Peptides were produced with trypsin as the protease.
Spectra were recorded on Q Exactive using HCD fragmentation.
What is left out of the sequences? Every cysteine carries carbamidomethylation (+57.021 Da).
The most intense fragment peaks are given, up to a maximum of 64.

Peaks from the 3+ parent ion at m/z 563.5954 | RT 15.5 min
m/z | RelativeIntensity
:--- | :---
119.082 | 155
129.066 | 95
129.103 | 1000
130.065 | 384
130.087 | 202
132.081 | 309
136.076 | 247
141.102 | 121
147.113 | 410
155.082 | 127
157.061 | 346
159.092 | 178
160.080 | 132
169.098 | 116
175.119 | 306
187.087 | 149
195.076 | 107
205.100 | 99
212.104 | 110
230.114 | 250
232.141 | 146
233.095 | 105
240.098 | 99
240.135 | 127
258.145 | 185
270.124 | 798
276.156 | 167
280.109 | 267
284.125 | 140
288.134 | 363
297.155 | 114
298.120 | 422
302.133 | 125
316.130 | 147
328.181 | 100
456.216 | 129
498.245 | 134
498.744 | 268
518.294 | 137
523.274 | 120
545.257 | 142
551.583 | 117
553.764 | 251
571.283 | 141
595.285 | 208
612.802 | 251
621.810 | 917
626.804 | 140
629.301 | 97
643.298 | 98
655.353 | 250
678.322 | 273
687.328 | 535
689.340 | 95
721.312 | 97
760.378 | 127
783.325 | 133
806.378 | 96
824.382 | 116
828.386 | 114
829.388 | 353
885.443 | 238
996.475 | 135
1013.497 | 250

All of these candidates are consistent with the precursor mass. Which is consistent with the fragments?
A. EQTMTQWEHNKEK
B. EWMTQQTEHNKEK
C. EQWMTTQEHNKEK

EWMTQQTEHNKEK, candidate B.

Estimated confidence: 0.99
Assignments:
129.103: y1-H2O
130.087: y1-NH3
147.113: y1
159.092: Imm-W
205.100: MT-CO internal
212.104: TQ-H2O internal
230.114: TQ internal
233.095: MT internal
258.145: y2-H2O
276.156: y2
288.134: a2
298.120: b2-H2O
316.130: b2
328.181: y5^2+
498.245: y8-H2O^2+
498.744: y8-NH3^2+
518.294: y4
571.283: y9^2+
612.802: y10-H2O^2+
621.810: y10^2+
655.353: y5
678.322: y11-H2O^2+
687.328: y11^2+
885.443: y7
996.475: y8-NH3
1013.497: y8